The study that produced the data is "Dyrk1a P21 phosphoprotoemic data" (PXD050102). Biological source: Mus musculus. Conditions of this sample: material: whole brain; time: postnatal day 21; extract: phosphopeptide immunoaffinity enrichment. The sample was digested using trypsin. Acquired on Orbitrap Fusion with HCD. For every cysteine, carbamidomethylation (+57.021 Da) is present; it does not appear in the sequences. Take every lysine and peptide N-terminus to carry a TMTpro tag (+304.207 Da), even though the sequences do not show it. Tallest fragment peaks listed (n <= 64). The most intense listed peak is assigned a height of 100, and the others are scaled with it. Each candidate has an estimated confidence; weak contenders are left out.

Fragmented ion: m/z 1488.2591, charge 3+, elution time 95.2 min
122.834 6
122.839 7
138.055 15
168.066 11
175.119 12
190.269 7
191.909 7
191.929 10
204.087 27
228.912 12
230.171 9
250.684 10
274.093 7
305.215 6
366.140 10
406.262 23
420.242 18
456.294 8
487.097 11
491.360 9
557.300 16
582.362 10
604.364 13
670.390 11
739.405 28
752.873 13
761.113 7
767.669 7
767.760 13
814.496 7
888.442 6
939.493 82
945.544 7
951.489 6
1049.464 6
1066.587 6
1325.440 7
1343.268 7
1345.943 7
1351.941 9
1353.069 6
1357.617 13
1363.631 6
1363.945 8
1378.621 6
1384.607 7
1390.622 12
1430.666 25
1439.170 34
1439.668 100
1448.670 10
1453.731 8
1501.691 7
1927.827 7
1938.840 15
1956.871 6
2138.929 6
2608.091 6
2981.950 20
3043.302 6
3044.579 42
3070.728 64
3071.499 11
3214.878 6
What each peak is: y1 +R (175.119); y6 (1066.587); y10 2+ (752.873); b1 +T (406.262); b3 +PT (604.364); b5 +PL (814.496); b6 +M (945.544); whole tag (305.215)
Shortlist:
1) TPTPLMANDS[Phospho]T[Phospho]ET[Phospho]S[Phospho]EAGEEEEDHEGDSENKER	low
Measured neutral mass: 4461.755 Da